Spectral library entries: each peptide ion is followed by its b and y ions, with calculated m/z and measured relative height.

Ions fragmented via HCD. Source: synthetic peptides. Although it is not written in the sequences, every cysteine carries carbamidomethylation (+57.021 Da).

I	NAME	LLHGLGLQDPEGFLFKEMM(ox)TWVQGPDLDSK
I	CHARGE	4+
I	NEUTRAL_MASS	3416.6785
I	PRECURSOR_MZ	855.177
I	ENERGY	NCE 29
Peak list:
147.113=8 [y1]
227.175=8 [b2]
234.145=27 [y2]
337.671=6 [y6++]
349.172=16 [y3]
364.234=16 [b3]
421.256=6 [b4]
430.211=5 [y8++]
462.256=15 [y4]
474.269=13 [b9++]
479.746=6 [y9++]
534.340=15 [b5]
587.317=6 [b11++]
591.361=16 [b6]
615.828=5 [b12++]
674.336=27 [y6]
689.362=11 [b13++]
704.445=16 [b7]
725.032=5 [b19+++]
731.357=100 [y7]
824.392=6 [y21+++]
832.504=21 [b8]
853.764=13 [b22+++]
859.416=40 [y8]
947.531=65 [b9]
958.484=58 [y9]
1013.527=11 [b18++]
1020.992=8 [y17++]
1123.037=11 [y19++]
1137.568=16 [b20++]
1144.563=11 [y10]
1173.626=10 [b11]
1230.648=11 [b12]
1236.085=5 [y21++]
1245.611=10 [y11]
1377.716=6 [b13]
1490.800=6 [b14]
$$$$

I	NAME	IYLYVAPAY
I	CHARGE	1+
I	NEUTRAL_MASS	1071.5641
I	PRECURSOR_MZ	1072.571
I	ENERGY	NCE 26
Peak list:
253.118=4 [y2]
277.155=35 [b2]
350.171=100 [y3]
390.239=43 [b3]
421.208=78 [y4]
520.277=6 [y5]
553.302=32 [b4]
652.370=34 [b5]
683.340=4 [y6]
723.408=57 [b6]
796.424=2 [y7]
820.460=4 [b7]
891.497=4 [b8]
$$$$

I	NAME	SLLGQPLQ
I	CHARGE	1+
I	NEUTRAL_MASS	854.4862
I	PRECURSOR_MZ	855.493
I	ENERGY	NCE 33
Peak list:
147.076=32 [y1]
201.123=14 [b2]
260.160=17 [y2]
314.207=14 [b3]
357.213=100 [y3]
371.229=6 [b4]
499.287=5 [b5]
596.340=4 [b6]
$$$$

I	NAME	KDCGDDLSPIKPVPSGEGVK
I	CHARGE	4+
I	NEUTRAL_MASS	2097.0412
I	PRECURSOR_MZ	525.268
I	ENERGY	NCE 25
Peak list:
147.113=2 [y1]
303.203=2 [y3]
337.179=22 [y7++]
346.121=3 [b6++]
402.663=4 [b7++]
403.240=33 [y12+++]
404.160=1 [b3]
432.245=7 [y4]
446.179=25 [b8++]
461.181=1 [b4]
489.267=4 [y5]
499.287=13 [y10++]
555.830=2 [y11++]
576.208=4 [b5]
576.299=10 [y6]
604.356=100 [y12++]
615.295=1 [b11++]
647.872=47 [y13++]
663.822=3 [b12++]
673.352=18 [y7]
691.235=54 [b6]
704.414=1 [y14++]
713.356=11 [b13++]
804.319=40 [b7]
869.473=24 [y9]
891.351=12 [b8]
997.568=2 [y10]
1101.488=2 [b10]
$$$$

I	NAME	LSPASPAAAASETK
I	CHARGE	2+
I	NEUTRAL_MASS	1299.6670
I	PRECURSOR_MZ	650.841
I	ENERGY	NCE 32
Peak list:
147.113=2 [y1]
201.123=7 [b2]
248.160=10 [y2]
298.176=2 [b3]
369.213=3 [b4]
377.203=2 [y3]
423.222=20 [y9++]
456.245=3 [b5]
464.235=8 [y4]
466.738=17 [y10++]
535.272=9 [y5]
550.783=73 [y12++]
594.299=7 [y13++]
606.309=11 [y6]
677.346=18 [y7]
748.384=12 [y8]
845.436=100 [y9]
932.468=59 [y10]
1003.505=24 [y11]
1100.558=21 [y12]
1187.590=2 [y13]
$$$$